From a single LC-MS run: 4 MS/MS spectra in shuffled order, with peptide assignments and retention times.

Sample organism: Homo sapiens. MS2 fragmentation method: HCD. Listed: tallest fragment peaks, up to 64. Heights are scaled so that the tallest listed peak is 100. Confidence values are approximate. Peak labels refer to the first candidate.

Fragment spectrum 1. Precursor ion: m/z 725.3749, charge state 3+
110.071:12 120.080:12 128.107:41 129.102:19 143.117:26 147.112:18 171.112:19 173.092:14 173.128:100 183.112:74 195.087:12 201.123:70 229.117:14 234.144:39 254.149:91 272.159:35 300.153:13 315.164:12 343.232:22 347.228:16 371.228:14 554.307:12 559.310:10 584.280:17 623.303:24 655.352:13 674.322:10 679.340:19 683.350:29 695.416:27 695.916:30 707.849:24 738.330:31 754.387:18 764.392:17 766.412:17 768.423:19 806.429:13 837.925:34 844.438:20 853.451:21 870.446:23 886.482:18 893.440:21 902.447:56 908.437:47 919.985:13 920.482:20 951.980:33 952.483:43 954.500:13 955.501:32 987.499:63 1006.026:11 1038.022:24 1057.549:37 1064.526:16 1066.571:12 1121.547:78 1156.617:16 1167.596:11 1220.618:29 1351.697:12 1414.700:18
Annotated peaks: {"110.07": "imm(H)", "120.08": "imm(F)", "129.10": "y1-H2O", "143.12": "internal-AV-CO", "147.11": "y1", "171.11": "internal-AV", "173.09": "internal-TA", "173.13": "a2", "183.11": "b2-H2O", "195.09": "internal-GH", "201.12": "b2", "229.12": "internal-VE", "234.14": "y2", "254.15": "b3-H2O", "272.16": "b3", "300.15": "internal-AVE", "343.23": "a4", "347.23": "y3", "371.23": "b4", "559.31": "y5-CH4SO", "623.30": "y5", "679.34": "y13^2", "707.85": "y14^2", "738.33": "y6", "764.39": "y15^2", "837.93": "y16^2", "844.44": "y8-CH4SO", "870.45": "y17-CH4SO^2", "893.44": "y17-H2O^2", "902.45": "y17^2", "908.44": "y8", "919.99": "y18-CH4SO^2", "920.48": "y18-CH4SO^2 13C", "951.98": "y18^2", "952.48": "y18^2 13C", "954.50": "b9", "955.50": "y19-CH4SO^2", "987.50": "y19^2", "1006.03": "y20-CH4SO^2", "1038.02": "y20^2", "1057.55": "y11-CH4SO", "1064.53": "y10", "1121.55": "y11", "1156.62": "y12-CH4SO", "1220.62": "y12", "1414.70": "y14"}
Assignment: VTAVEFLGHVGGVGIDM[Oxidation]EISK
Match confidence: 0.99
Competing matches: none
tR = 46.9 min

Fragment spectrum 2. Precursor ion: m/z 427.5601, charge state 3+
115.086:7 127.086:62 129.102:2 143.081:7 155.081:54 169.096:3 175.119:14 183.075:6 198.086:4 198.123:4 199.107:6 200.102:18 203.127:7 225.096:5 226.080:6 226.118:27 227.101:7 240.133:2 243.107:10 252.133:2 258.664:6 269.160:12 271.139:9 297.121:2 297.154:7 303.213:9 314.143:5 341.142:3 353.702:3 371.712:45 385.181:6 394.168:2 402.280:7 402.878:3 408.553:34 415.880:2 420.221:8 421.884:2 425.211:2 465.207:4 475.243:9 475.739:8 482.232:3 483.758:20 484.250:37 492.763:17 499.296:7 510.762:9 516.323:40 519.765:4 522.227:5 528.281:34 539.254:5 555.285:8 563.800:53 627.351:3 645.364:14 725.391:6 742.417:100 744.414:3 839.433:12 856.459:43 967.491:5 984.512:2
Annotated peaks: {"115.09": "internal-AA-CO", "127.09": "a2", "143.08": "internal-AA", "155.08": "b2", "169.10": "internal-PA", "175.12": "y1", "198.12": "a3", "199.11": "internal-PE-CO", "200.10": "internal-AQ", "226.12": "b3", "227.10": "internal-PE", "240.13": "internal-PAA", "243.11": "internal-QN", "258.66": "y4^2", "269.16": "a4", "271.14": "internal-AAQ", "297.15": "b4", "303.21": "y2", "314.14": "internal-AQN", "341.14": "internal-NPE", "371.71": "y6^2", "385.18": "internal-AAQN", "402.28": "y3", "408.55": "y11^3", "420.22": "y7-NH3^2", "421.88": "prec-NH3^3", "425.21": "b5", "482.23": "internal-PAAQN", "483.76": "y8-H2O^2", "484.25": "y8-NH3^2", "492.76": "y8^2", "499.30": "y4-NH3", "516.32": "y4", "519.77": "y9-NH3^2", "522.23": "b6-NH3", "528.28": "y9^2", "539.25": "b6", "555.29": "y10-NH3^2", "563.80": "y10^2", "627.35": "y5-H2O", "645.36": "y5", "725.39": "y6-NH3", "742.42": "y6", "839.43": "y7-NH3", "856.46": "y7", "967.49": "y8-NH3", "984.51": "y8"}
Assignment: GPAAQNPENVKR
Match confidence: 0.99
Competing matches: none
tR = 15.2 min

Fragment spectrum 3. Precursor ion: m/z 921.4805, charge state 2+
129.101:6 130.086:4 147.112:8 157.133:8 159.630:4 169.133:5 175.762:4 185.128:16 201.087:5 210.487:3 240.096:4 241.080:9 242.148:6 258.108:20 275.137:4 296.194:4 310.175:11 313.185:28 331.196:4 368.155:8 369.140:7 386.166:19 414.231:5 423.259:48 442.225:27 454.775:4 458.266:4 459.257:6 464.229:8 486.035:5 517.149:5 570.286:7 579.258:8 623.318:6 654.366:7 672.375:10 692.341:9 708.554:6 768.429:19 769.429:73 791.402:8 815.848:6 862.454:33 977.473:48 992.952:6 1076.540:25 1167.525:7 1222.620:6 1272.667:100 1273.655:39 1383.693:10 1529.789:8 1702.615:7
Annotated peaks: {"129.10": "y1-H2O", "130.09": "y1-NH3", "147.11": "y1", "157.13": "a2", "185.13": "b2", "240.10": "internal-QE-H2O", "242.15": "internal-LQ", "258.11": "internal-QE", "296.19": "internal-PVV", "313.19": "b3", "331.20": "y3-H2O", "368.16": "internal-QEQ-H2O", "386.17": "internal-QEQ", "414.23": "a4", "442.23": "b4", "464.23": "y4", "570.29": "b5", "579.26": "y5", "692.34": "y6", "791.40": "y7", "862.45": "y8", "977.47": "y9", "1076.54": "y10", "1272.67": "y12", "1383.69": "y13-NH3"}
Assignment: ALQEQPVVN[Deamidated]AVIDDTTK
Match confidence: 0.90
Competing matches: none
tR = 35.4 min

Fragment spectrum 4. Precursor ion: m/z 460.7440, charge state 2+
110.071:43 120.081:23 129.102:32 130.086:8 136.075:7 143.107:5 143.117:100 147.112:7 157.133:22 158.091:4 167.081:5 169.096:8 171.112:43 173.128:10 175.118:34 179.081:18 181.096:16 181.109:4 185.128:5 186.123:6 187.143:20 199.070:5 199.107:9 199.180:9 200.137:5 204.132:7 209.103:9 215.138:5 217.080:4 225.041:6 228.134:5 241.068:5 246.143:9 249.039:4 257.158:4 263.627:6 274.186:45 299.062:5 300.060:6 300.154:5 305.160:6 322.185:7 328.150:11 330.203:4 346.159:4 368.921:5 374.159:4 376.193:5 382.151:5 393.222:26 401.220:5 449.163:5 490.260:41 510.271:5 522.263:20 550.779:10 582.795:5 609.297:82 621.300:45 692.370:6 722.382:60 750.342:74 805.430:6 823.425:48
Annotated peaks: {"120.08": "imm(F)", "158.09": "y1-NH3", "171.11": "a2", "175.12": "y1", "181.10": "b2-H2O", "199.11": "b2", "305.16": "y2-NH3", "322.19": "y2", "376.19": "y3-NH3", "393.22": "y3", "522.26": "y4", "609.30": "y5", "722.38": "y6", "823.43": "y7"}
Assignment: PTLSEAFR
Match confidence: 0.99
Competing matches: none
tR = 31.4 min